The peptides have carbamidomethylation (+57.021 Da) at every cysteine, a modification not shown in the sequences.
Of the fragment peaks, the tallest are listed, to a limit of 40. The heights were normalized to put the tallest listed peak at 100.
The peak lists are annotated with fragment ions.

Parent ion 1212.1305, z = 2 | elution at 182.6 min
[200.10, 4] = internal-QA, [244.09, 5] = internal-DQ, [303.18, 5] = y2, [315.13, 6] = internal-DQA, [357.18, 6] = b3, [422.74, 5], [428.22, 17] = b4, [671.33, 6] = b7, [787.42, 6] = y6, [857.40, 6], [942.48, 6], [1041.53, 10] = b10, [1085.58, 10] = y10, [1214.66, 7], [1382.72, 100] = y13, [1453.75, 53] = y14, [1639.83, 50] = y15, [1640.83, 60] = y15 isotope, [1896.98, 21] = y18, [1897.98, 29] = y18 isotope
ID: LDQAVSGIWAPAEGAGLWQAVQR (fairly high, 90%)
Cleavages seen: 10 of 22 | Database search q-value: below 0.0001 | Precursor neutral mass: 2422.246 Da | Order taken from the database: L1-Q3, S6-G7, P11-E13, G14-L17, W18-V21, Q22-R23

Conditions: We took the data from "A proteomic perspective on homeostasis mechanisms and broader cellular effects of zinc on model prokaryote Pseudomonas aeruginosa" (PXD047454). Taxon: Pseudomonas aeruginosa PAO1. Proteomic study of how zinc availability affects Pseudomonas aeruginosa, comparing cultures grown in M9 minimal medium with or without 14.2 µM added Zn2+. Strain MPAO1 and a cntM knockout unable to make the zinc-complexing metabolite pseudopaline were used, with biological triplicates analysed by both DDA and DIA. Digestion of the proteins employed trypsin. Measured on Q Exactive.